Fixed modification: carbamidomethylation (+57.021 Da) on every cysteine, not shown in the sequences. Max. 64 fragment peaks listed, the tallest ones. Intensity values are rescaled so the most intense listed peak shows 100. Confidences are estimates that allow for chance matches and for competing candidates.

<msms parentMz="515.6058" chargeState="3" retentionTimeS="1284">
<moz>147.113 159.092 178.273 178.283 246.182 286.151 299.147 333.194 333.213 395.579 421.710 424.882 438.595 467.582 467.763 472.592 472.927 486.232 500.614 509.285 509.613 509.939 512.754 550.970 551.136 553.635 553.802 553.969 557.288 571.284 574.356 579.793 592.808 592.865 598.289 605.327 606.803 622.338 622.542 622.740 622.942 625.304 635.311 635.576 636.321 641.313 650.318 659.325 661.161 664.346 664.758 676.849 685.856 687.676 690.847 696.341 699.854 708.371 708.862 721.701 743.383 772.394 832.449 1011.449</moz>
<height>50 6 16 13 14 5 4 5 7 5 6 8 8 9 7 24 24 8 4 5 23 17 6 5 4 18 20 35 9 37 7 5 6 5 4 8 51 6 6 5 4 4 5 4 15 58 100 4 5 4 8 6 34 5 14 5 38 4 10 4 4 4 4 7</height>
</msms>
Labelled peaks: 147.11 [y1], 246.18 [y2], 333.21 [y3], 574.36 [y6], 832.45 [y8], 286.15 [b2], 421.71 [b7²⁺], 486.23 [b8²⁺], 606.80 [b11²⁺], 650.32 [b12²⁺], 699.85 [b13²⁺], 685.86 [y13-H2O²⁺], 625.30 [b5-NH3], 696.34 [b6-NH3], 1011.45 [b9-NH3], 598.29 [b11-NH3²⁺], 641.31 [b12-H2O²⁺], 690.85 [b13-H2O²⁺]
Shortlist:
#1 REREAAEEGLASVK (very strong)
Modified residues: none
Elemental formula: C63H109N21O24
Error: +0.1 ppm
Matched intensity: 49%
Protein: Zinc finger protein 839 (ZNF839, A8K0R7)
Position in protein: 480-493
Protein's organism: Homo sapiens
Stretches of unproven order: R1-E2, R3-A6, G9-A11

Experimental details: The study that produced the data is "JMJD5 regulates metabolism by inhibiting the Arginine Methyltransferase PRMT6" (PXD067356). The study covers Homo sapiens and Mus musculus. Recorded for this sample: genotype: JMJD5 wild type. Digestion protease: trypsin. The mass spectrometer used was Orbitrap Fusion Lumos, with HCD as the fragmentation method.